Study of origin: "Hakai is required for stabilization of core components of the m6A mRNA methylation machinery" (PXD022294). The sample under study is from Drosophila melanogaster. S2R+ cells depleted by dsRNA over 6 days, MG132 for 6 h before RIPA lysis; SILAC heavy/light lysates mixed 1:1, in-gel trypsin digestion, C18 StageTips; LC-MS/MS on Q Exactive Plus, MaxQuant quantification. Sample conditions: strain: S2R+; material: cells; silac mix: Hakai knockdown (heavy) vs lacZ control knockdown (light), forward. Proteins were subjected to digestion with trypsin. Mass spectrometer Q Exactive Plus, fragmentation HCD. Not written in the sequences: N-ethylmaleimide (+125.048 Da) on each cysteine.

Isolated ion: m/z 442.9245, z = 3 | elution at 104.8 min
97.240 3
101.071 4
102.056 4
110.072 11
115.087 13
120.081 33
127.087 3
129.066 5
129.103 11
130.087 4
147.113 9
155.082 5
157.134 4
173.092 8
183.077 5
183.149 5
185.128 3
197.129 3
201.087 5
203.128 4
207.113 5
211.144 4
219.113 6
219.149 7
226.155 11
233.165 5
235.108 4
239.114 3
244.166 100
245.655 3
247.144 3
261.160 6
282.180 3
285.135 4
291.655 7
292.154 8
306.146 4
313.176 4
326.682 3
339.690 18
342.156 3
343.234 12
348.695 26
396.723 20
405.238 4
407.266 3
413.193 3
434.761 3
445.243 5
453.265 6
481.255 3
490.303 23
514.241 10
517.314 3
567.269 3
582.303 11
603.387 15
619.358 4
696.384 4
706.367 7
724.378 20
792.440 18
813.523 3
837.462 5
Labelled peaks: a2 at 101.07; H immonium at 110.07; F immonium at 120.08; b2 at 129.07; y1-H2O at 129.10; y1-NH3 at 130.09; y1 at 147.11; internal PL-CO at 183.15; internal VP at 197.13; internal PL at 211.14; internal FV-CO at 219.15; y2-H2O at 226.16; internal LF-CO at 233.17; internal HT at 239.11; y2 at 244.17; y4^2 at 245.66; internal FV at 247.14; internal LF at 261.16; internal FH at 285.14; internal GFH at 342.16; y3 at 343.23; y7^2 at 407.27; b4 at 413.19; y4 at 490.30; b5 at 514.24; y9-H2O^2 at 517.31; y5 at 603.39; y11-H2O^2 at 619.36; a7 at 696.38; b7-H2O at 706.37; b7 at 724.38; y7 at 813.52; b8 at 837.46
Possible sequences:
  AGFHTPLLFVPK: 99%
Chemical formula: C66H99N15O14
Calculated monoisotopic mass: 1325.7496 Da
Precursor mass error: +1.6 ppm
Residues the ladder does not order: A1-G2, F3-H4, P6-L7